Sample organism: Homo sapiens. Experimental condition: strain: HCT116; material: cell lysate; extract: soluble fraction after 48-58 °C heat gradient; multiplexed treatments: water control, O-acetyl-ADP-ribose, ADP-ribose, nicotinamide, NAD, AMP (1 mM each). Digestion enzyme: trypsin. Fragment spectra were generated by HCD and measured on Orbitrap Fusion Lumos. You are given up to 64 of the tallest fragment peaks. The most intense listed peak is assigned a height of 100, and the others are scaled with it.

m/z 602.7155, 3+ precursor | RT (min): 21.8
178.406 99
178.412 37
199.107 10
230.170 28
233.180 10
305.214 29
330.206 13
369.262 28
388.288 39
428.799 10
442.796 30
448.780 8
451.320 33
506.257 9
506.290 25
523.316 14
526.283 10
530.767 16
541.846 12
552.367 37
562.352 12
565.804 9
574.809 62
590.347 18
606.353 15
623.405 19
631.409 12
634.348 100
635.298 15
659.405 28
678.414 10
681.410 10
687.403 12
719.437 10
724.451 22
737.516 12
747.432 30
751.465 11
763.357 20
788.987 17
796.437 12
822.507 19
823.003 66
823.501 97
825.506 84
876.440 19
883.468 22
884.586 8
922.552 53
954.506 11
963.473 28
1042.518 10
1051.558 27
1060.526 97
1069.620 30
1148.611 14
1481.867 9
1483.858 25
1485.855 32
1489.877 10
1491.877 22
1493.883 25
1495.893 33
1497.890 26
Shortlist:
* (+304.21)-K(+304.21)FPTTATK(+304.21) 0.99
Mods: a TMTpro tag on the N-terminus, a TMTpro tag on K1 and a TMTpro tag on K8; Formula: C65[13C]21H143N13[15N]6O21; Bonds covered: 7 of 7; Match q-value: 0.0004; From protein: Protein phosphatase 1 regulatory subunit 12A (PPP1R12A, O14974); Organism: Homo sapiens; Residues the ladder does not order: none
Fragment matches: whole tag = 305.21, b1 2+ = 369.26, b2 2+ = 442.80, y1 = 451.32, b4 2+ = 541.85, y2 = 552.37, y3 = 623.41, b7 2+ = 678.41, y4 = 724.45, b1 = 737.52, y5 = 825.51, b2 = 884.59, y6 = 922.55, y7 = 1069.62